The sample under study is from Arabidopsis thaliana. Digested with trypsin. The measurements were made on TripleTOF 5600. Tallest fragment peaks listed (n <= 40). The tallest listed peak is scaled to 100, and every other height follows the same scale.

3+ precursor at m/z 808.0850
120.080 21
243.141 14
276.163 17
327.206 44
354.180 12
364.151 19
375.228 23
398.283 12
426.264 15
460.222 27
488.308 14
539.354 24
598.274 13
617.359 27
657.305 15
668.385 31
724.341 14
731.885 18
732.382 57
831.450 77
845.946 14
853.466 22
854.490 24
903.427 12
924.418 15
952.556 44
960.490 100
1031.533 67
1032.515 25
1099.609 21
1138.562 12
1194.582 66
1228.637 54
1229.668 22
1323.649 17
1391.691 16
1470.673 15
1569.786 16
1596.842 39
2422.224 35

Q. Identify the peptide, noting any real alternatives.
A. VINVLEGQVFEYAEVDEIVEK
How sure: 99%

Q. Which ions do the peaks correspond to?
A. {"y8": 960.490, "y7": 831.450, "y9": 1031.533, "y10": 1194.582, "y6": 732.382, "b11": 1228.637, "b3": 327.206, "b9": 952.556, "b6": 668.385, "y5": 617.359, "b5": 539.354, "y3": 375.228, "b8": 853.466, "b10": 1099.609, "immonium F": 120.080, "internal EYA": 364.151, "y11": 1323.649, "y13": 1569.786, "y12": 1470.673, "b4": 426.264, "y4": 488.308}